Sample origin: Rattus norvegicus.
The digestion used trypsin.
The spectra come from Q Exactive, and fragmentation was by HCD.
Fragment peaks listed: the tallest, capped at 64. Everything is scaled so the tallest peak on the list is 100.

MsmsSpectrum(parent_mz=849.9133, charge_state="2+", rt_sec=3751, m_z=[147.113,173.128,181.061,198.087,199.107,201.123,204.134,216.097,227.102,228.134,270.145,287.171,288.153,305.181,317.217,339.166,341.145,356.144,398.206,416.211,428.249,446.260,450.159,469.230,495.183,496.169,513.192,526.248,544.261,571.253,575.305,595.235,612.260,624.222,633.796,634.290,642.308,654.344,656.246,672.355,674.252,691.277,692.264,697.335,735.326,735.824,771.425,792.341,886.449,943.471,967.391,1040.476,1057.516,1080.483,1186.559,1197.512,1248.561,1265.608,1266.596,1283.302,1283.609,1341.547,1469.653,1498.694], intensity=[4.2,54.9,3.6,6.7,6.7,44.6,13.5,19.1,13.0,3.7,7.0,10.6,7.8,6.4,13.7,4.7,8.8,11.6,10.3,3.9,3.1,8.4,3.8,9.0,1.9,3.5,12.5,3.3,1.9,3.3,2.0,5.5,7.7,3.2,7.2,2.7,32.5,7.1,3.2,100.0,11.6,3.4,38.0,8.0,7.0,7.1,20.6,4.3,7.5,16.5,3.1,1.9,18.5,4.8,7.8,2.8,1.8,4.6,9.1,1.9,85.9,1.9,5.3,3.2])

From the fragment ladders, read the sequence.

The precursor, m/z 849.9133 with charge state 2+, has neutral mass 1697.812 Da.

y series, read from the C-terminus, starting from water plus a proton (19.018):
y1 147.113: +128.095 = K
y2 204.134: +57.021 = G
y3 317.217: +113.083 = L/I
y4 446.260: +129.043 = E
y5 575.305: +129.045 = E
y6 672.355: +97.050 = P
y7 771.425: +99.070 = V
y8 886.449: +115.024 = D
y9 943.471: +57.022 = G
y10 1057.516: +114.045 = N
y11 1186.559: +129.043 = E
y12 1283.609: +97.050 = P
y14 1498.694: +215.085 = maybe N + T, or Q + S; order not shown
Last y -> MH+ (whole peptide): 200.13 = maybe L/I + S, or T + V; order not shown

The b-ion series, read from the N-terminus, with a start of 1.007 (one proton):
b2 201.123: +200.116 = maybe L/I + S, or T + V; order not shown
b3 288.153: +87.030 = S
b4 416.211: +128.058 = Q
b6 642.308: +226.097 = maybe E + P; order not shown

Combined: <gap 200.116>SQPENGDVPEELGK. These steps give only the mass of each gap. L stands for leucine or isoleucine, which have the same mass.

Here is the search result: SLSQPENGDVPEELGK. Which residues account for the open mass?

200.116 = SL (calculated 200.116)
Total: 1697.811 Da calculated, 1697.812 Da from the precursor.

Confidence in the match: 99%
Peak assignments: 147.113 -> y1, 204.134 -> y2, 317.217 -> y3, 446.260 -> y4, 575.305 -> y5, 672.355 -> y6, 771.425 -> y7, 886.449 -> y8, 943.471 -> y9, 1057.516 -> y10, 1186.559 -> y11, 1283.609 -> y12, 1498.694 -> y14, 201.123 -> b2, 288.153 -> b3, 416.211 -> b4, 642.308 -> b6, 428.249 -> y4-H2O, 654.344 -> y6-H2O, 1265.608 -> y12-H2O, 633.796 -> y12-NH3^2, 697.335 -> y13-H2O^2, 270.145 -> b3-H2O, 398.206 -> b4-H2O, 173.128 -> a2, 198.087 -> int(SQ-H2O), 199.107 -> int(PE-CO), 216.097 -> int(SQ), 227.102 -> int(PE), 341.145 -> int(PEN), 356.144 -> int(PEE), 469.230 -> int(PEEL), 513.192 -> int(PENGD), 526.248 -> int(PEELG), 612.260 -> int(PENGDV)